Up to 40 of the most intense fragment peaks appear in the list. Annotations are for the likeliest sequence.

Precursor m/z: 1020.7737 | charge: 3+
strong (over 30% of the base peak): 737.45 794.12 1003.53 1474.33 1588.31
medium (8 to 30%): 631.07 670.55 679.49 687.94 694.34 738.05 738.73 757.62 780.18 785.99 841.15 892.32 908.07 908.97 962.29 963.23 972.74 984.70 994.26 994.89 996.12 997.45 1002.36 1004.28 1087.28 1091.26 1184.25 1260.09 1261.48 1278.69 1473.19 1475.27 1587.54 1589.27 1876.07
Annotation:
| m/z | ion |
|---|---|
| 737.45 | y13^2 |
| 738.05 | b14^2 |
| 794.12 | y14^2 |
| 908.07 | y16^2 |
| 962.29 | y8 |
| 972.74 | y17^2 |
| 1261.48 | y11 |
| 1474.33 | b14 |
| 1475.27 | b14 M+1 |
| 1587.54 | b15 |
Best match: SASTEDDRPSAEEVLPDPSDEGEQENEK
P(correct): 90%
Modified residues: none
Elemental formula: C122H190N34O58
Mass error: +1.0 ppm
Share of listed intensity explained: 37%
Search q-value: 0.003
Protein match: Peptidase M50 domain-containing protein (KP509_26G054600, A0A8T2RL19)
Location: 74-101
Taxon: Ceratopteris richardii
Precursor neutral mass: 3059.299 Da
Specificity: one end was not made by the enzyme
Order not shown by the fragments: S1-A11, E13-V14, P16-D17, P18-D20, E21-K28

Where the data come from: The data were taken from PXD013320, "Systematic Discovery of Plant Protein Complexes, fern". The sample under study is from Ceratopteris richardii. The sample: run type: fraction series; material: frond extract; extract: native extract, size exclusion chromatography. Digestion of the proteins employed trypsin. The data come from Orbitrap Fusion. Fragments were measured at unit resolution, so match them within 0.5 m/z.